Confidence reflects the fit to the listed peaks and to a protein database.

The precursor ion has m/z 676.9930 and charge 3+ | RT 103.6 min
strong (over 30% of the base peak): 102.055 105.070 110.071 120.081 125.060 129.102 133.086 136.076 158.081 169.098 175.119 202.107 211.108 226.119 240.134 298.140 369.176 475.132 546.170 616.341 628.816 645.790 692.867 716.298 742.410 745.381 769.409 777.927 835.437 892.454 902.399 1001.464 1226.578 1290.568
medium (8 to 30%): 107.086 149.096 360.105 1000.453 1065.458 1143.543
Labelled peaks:
  175.119 y1 +R
  616.341 y5
  745.381 y6 +E
  892.454 y7 +F
  1143.543 y9 +NH
  628.816 y10(2+) +L
  692.867 y11(2+) +K
  742.410 y12(2+) +V
  777.927 y13(2+) +A
  835.437 y14(2+) +D
  360.105 b3 +[Formyl]-SDE
  475.132 b4 +D
  546.170 b5 +A
  1000.453 b9
  769.409 y13-NH3(2+)
  102.055 imm. E
  110.071 imm. H
  120.081 imm. F
Assignment: [Formyl]-SDEDAVKLNHFEQAIER 0.85 or something unlisted 0.15
Calculated monoisotopic mass: 2027.9548 Da
Precursor error: +1.1 ppm
Intensity explained: 47%
Backbone bonds with an ion: 11 of 16
Protein match: Mitochondrial inner membrane m-AAA protease component YTA12 (YTA12, P40341)
Position in protein: 574-590
Observed mass: 2027.957 Da
Order not shown by the fragments: S1-E3, Q13-E16

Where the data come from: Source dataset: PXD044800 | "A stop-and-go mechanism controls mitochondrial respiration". The specimen is from Saccharomyces cerevisiae. The digesting enzyme was trypsin. Instrument for these spectra: Orbitrap Exploris 480.